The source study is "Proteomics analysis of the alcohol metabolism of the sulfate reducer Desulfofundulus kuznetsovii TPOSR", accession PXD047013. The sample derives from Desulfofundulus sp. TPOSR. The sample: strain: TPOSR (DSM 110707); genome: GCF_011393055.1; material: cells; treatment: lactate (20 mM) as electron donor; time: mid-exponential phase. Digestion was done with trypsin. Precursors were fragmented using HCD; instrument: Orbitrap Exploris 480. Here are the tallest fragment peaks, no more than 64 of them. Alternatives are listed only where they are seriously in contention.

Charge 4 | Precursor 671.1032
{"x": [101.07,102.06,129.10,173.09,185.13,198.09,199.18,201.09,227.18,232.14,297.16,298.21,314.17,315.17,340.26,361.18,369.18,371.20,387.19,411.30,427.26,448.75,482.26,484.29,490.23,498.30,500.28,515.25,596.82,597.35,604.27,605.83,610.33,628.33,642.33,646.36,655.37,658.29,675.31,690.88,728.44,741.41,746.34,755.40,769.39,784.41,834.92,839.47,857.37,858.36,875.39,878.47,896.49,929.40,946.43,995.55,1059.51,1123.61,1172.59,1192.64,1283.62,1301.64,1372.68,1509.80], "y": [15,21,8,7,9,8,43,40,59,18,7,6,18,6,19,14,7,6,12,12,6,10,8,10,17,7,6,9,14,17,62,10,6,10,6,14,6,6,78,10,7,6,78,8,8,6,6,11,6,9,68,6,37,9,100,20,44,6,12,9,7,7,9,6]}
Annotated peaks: 946.43 [y9], 746.34 [y7], 675.31 [y6], 875.39 [y8], 604.27 [y5], 227.18 [b2], 1059.51 [y10], 199.18 [a2], 201.09 [internal AE], 896.49 [b10], 102.06 [Imm-E], 995.55 [b11], 340.26 [b3], 314.17 [internal AEI], 232.14 [y2], 490.23 [y4], 101.07 [Imm-Q], 361.18 [y3], 411.30 [b4], 1172.59 [y11], 387.19 [internal SVAE], 839.47 [b9], 1192.64 [b13-18], 1372.68 [y13], 929.40 [y9-17], 858.36 [y8-17], 185.13 [internal LA], 1283.62 [y12-18], 173.09 [internal AE-28], 1301.64 [y12], 297.16 [internal VQS-18], 658.29 [y6-17], 371.20 [internal LAGE], 1509.80 [b16], 834.92 [y16-18^2+], 1123.61 [b12], 427.26 [internal AEIL], 878.47 [b10-18], 298.21 [internal LLA], 315.17 [internal VQS]
Suggested sequence: ILLAGEGGQGVQSVAEILAEAANEEGR, possible; ILLAGEGGQGVQSVAEIIAEAANEEGR, possible